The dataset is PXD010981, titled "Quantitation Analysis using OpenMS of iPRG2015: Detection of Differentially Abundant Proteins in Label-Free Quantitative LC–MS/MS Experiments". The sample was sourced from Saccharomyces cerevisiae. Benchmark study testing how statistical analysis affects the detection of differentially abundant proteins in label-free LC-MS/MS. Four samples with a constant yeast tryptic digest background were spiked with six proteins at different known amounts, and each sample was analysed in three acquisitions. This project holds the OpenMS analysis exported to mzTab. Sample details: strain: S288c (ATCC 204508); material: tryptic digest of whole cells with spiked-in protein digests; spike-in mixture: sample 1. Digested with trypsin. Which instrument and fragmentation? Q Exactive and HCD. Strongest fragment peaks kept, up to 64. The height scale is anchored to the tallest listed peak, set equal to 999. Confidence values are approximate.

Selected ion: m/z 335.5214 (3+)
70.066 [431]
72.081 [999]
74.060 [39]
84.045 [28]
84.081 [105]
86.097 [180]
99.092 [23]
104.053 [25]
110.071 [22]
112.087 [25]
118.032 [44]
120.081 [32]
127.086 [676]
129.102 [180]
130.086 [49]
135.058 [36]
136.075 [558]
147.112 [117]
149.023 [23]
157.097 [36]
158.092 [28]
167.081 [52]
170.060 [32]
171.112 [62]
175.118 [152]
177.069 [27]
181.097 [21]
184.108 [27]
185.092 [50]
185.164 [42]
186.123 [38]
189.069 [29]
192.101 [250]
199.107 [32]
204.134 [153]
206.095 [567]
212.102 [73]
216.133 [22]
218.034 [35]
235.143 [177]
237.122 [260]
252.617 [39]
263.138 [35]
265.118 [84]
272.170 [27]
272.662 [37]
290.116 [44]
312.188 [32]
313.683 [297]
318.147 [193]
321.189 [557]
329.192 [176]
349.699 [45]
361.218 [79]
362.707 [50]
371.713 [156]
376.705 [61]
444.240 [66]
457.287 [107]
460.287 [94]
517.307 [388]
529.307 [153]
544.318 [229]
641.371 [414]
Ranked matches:
#1 VYTPSKGPR	99%
Chemical formula: C45H73N13O13; Calculated monoisotopic mass: 1003.5451 Da; Matched intensity: 55%; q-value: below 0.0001; Taxon: Saccharomyces cerevisiae; Measured neutral mass: 1003.542 Da; Residues the ladder does not order: V1-Y2
Ion assignments: 72.08 (imm(V)) | 136.08 (imm(Y)) | 321.19 (y_6(2+)) | 70.07 (imm(P)) | 641.37 (y_6) | 237.12 (int(YT-28)) | 544.32 (y_5) | 235.14 (a_2) | 329.19 (y_3) | 371.71 (y_7(2+)) | 175.12 (y_1) | 457.29 (y_4) | 84.08 (imm(K-17)) | 265.12 (int(YT)) | 444.24 (y_8-18(2+)) | 171.11 (int(TP-28)) | 167.08 (int(PS-18)) | 185.09 (int(PS)) | 362.71 (y_7-18(2+)) | 74.06 (imm(T)) | 186.12 (int(KG)) | 272.66 (y_5(2+)) | 157.10 (int(PS-28)) | 263.14 (b_2) | 199.11 (int(TP)) | 158.09 (y_1-17) | 272.17 (y_2) | 112.09 (imm(R-17)) | 216.13 (int(SK)) | 181.10 (int(TP-18))